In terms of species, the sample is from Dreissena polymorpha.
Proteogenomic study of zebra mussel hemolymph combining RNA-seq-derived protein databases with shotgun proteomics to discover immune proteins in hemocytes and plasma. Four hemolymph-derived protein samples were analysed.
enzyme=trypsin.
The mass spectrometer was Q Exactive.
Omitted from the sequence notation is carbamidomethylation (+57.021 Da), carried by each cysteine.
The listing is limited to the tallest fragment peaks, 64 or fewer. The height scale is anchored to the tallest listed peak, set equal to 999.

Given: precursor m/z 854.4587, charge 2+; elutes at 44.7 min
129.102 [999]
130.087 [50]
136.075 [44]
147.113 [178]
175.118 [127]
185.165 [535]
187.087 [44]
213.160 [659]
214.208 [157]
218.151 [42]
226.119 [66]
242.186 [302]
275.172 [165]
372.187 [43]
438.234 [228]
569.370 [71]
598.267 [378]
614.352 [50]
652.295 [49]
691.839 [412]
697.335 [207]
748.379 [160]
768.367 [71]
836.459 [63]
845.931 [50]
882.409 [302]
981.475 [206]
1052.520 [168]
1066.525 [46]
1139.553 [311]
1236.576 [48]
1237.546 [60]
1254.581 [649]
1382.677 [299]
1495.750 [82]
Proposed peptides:
1. IVIKDSAVNAVCYGAK (prob. 99%)
Error: +0.2 ppm; Matched intensity: 92%; Cleavages seen: 14 of 15; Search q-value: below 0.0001; Protein: Uncharacterized protein (DPMN_134783, A0A9D4JF71); Protein's organism: Dreissena polymorpha
Marked peaks: 129.102 is y1-18, 130.087 is y1-17, 136.075 is immonium Y, 147.113 is y1, 185.165 is a2, 213.160 is b2, 218.151 is y2, 242.186 is internal-IK, 275.172 is y3, 372.187 is internal-SAVN, 438.234 is y4, 569.370 is b5, 598.267 is y5, 691.839 is y13(2+), 697.335 is y6, 748.379 is y14(2+), 768.367 is y7, 845.931 is p-17(2+), 882.409 is y8, 981.475 is y9, 1052.520 is y10, 1139.553 is y11, 1236.576 is y12-18, 1237.546 is y12-17, 1254.581 is y12, 1382.677 is y13, 1495.750 is y14